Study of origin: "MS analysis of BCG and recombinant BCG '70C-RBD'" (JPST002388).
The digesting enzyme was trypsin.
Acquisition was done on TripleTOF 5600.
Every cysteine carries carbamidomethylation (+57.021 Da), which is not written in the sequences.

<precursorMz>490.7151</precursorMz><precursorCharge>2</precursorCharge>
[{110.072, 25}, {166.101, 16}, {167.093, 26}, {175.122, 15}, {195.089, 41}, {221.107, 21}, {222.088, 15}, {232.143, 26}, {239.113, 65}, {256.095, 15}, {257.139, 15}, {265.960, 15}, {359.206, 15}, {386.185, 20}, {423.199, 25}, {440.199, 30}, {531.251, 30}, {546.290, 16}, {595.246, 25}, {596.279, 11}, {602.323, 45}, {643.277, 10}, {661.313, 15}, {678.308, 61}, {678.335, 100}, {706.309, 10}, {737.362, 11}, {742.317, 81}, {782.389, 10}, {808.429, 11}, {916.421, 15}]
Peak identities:
y6	742.317
b2	239.113
y7++	440.199
y5-CH4SO	531.251
imm. H	110.072
y3	423.199
y5	595.246
b2-H2O	221.107
b3	386.185
y3-CH4SO	359.206
Peptide: THFGDTM[Oxidation]R
Posterior probability: 99%
PTMs: oxidation on M7
Molecular formula: C40H61N13O14S
Precursor error: -2.6 ppm
Bonds covered: 4 of 7
Order not fixed by the main ion series: G4-D5, T6-R8